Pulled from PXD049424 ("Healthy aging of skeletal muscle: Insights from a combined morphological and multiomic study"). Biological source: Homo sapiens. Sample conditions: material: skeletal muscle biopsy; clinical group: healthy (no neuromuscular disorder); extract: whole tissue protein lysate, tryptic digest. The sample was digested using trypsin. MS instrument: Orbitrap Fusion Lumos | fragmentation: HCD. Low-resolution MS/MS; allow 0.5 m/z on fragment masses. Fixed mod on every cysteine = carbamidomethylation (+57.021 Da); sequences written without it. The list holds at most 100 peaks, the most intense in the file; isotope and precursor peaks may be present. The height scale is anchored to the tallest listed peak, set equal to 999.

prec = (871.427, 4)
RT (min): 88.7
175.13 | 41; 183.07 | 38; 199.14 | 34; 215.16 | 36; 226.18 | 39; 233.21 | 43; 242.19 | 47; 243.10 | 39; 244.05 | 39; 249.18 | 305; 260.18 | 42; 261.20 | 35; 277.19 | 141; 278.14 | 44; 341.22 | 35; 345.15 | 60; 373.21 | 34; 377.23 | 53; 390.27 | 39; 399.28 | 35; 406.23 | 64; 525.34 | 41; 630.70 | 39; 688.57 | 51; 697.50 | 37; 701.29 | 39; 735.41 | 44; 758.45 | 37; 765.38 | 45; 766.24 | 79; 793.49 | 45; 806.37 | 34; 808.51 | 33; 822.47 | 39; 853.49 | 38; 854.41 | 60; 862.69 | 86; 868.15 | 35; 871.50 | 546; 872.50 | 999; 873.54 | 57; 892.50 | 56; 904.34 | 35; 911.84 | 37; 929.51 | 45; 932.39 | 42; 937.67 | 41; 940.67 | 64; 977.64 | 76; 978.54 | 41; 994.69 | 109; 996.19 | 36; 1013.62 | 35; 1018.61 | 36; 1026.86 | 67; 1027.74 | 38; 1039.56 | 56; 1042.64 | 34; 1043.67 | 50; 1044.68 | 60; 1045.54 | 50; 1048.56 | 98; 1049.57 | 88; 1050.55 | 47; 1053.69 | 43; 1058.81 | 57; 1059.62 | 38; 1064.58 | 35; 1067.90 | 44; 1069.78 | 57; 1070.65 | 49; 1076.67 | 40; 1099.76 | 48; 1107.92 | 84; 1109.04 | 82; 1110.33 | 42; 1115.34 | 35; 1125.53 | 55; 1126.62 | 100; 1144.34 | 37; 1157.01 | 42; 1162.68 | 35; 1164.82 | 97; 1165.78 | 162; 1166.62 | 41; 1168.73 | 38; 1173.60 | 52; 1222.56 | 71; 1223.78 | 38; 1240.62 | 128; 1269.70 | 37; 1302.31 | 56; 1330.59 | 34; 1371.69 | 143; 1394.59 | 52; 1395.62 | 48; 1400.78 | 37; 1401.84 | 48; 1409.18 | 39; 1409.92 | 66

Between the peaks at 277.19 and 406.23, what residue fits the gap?
The residue mass of glutamate (E) is 129.04, which matches the gap of 129.04.

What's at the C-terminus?
K = lysine.

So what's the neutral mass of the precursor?
The m/z less the proton mass (1.00728), all multiplied by 4, is 3481.679 Da.

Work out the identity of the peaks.
mz,ion
735.41,y7
1125.53,y11
1240.62,y12
1394.59,y14
994.69,y19^2+
1164.82,y22^2+
1409.18,y26^2+
277.19,b2
406.23,b3
1042.64,b8
1222.56,y12-H2O
249.18,a2
1395.62,y14 isotope

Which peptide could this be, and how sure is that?
#1 YLEFISECIIQVLQSKHPGDFGADAQGAM[+15.9949]NK (confidence 99%)

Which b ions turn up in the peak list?
b2, b3 and b8.

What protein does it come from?
Myoglobin (MB, P02144), residues 104 to 134.

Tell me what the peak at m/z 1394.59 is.
m/z 1394.59, ion y14, the last 14 residues (PGDFGADAQGAMNK), charge 1+.

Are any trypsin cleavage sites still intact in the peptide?
1; cleavage was missed after K16.